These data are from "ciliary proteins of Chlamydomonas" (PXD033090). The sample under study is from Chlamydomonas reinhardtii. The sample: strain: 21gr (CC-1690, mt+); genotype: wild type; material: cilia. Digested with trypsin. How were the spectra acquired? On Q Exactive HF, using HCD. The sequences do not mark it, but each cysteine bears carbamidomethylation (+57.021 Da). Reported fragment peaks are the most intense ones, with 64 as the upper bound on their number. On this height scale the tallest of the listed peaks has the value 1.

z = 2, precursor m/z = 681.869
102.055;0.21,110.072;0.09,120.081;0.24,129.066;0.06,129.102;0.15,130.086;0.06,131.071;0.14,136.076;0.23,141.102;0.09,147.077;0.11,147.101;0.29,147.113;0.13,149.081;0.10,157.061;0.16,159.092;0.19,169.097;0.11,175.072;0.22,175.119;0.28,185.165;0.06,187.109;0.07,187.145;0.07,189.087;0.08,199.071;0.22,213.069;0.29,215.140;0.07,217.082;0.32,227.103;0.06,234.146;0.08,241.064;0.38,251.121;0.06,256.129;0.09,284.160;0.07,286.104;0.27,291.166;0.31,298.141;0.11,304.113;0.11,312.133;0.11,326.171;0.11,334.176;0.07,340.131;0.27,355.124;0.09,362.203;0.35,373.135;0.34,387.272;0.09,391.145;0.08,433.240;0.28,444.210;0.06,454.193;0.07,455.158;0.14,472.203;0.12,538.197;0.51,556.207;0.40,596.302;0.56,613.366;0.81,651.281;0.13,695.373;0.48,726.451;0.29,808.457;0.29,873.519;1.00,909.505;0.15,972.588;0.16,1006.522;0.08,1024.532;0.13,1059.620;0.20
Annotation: [(873.519, "y7"), (613.366, "y5"), (373.135, "b4-18"), (726.451, "y6"), (175.119, "y1"), (286.104, "b3-18"), (120.081, "imm F"), (175.072, "b2"), (102.055, "imm E"), (1059.620, "y9"), (157.061, "b2-18"), (972.588, "y8"), (472.203, "b5-18"), (147.077, "a2"), (304.113, "b3"), (326.171, "internal PEV"), (387.272, "y3"), (391.145, "b4"), (334.176, "internal SVF")]
Possible identities:
1. SSESVFIPEVLR (confidence 0.99)
Mods: none
Theoretical neutral mass: 1361.7191 Da
Cleavages seen: 8 of 11
Species: Chlamydomonas reinhardtii
Neutral mass: 1361.723 Da
Order not shown by the fragments: P8-E9, V10-L11